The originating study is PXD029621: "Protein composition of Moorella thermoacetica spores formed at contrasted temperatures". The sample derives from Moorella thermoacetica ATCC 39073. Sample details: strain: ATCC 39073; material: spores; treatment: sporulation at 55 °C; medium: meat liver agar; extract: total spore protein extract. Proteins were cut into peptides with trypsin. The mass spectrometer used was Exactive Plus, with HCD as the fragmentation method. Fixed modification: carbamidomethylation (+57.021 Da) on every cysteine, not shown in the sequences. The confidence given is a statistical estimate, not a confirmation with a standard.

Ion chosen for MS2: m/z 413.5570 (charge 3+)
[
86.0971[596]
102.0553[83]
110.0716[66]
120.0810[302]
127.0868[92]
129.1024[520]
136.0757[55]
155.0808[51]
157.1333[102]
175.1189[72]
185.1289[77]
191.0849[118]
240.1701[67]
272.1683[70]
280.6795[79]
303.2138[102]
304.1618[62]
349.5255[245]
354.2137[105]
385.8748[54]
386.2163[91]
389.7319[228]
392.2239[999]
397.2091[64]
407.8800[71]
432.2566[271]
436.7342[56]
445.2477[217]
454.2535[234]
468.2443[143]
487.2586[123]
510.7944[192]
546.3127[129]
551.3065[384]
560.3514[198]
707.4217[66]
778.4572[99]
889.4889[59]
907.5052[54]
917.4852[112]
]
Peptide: M(+15.99)AIEAFKERK
How sure: firm, 99%
Modified residues: oxidation on M1 | Chemical formula: C54H91N15O16S | Calculated monoisotopic mass: 1237.6489 Da | Error: +0.2 ppm | Intensity explained: 78% | Cleavages seen: 8 of 9 | Order not shown by the fragments: R9-K10
Assigned peaks:
  303.21 y2+ +RK
  432.26 y3+ +E
  560.35 y4+ +K
  280.68 y4++
  707.42 y5+ +F
  354.21 y5++
  778.46 y6+ +A
  389.73 y6++
  907.51 y7+ +E
  454.25 y7++
  510.79 y8++ +I
  546.31 y9++ +A
  129.10 y1-H2O+
  272.17 y4-NH3++
  889.49 y7-H2O+
  445.25 y7-H2O++
  155.08 b2-CH4SO+
  397.21 b4-CH4SO+
  468.24 b5-CH4SO+
  191.08 a2+
  392.22 prec-CH4SO+++
  407.88 prec-NH3+++
  157.13 internal AI-CO
  185.13 internal AI
  86.10 imm L/I
  102.06 imm E
  120.08 imm F